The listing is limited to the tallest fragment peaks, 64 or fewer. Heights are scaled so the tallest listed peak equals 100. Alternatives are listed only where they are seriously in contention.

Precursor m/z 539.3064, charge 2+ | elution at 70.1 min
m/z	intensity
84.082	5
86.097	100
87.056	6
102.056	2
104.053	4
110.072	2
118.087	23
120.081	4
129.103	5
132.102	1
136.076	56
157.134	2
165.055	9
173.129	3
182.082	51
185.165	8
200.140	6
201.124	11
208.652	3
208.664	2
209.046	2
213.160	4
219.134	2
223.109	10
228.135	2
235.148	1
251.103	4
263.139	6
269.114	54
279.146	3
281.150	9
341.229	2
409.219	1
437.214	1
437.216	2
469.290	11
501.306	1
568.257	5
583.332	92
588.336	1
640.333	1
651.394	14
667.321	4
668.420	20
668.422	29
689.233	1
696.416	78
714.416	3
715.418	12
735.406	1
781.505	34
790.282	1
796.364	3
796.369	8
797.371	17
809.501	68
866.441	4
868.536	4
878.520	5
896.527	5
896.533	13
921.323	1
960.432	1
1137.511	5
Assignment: RLAQNILSY
Match confidence: fairly high
Elemental formula: C48H80N14O14
Error: +0.4 ppm
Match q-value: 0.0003
Measured neutral mass: 1076.598 Da
Ions assigned: 86.097 = L/I immonium | 87.056 = N immonium | 136.076 = Y immonium | 173.129 = int(LS-CO) | 182.082 = y1 | 200.140 = int(NI-CO) | 201.124 = int(LS) | 228.135 = int(NI) | 235.148 = b4^2 | 251.103 = y2-H2O | 269.114 = y2 | 341.229 = b3 | 469.290 = b4 | 583.332 = b5 | 668.422 = a6 | 696.416 = b6 | 781.505 = a7 | 809.501 = b7 | 868.536 = a8 | 878.520 = b8-H2O | 896.533 = b8

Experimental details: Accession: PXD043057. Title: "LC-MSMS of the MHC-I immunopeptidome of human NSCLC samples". The specimen is from Homo sapiens. Sample details: material: lung tumor tissue; clinical group: non-small cell lung carcinoma; extract: MHC class I immunoprecipitation (W6/32), eluted peptides. Keep in mind that nobody digested this sample with a protease before measuring it. MS/MS acquired on orbitrap.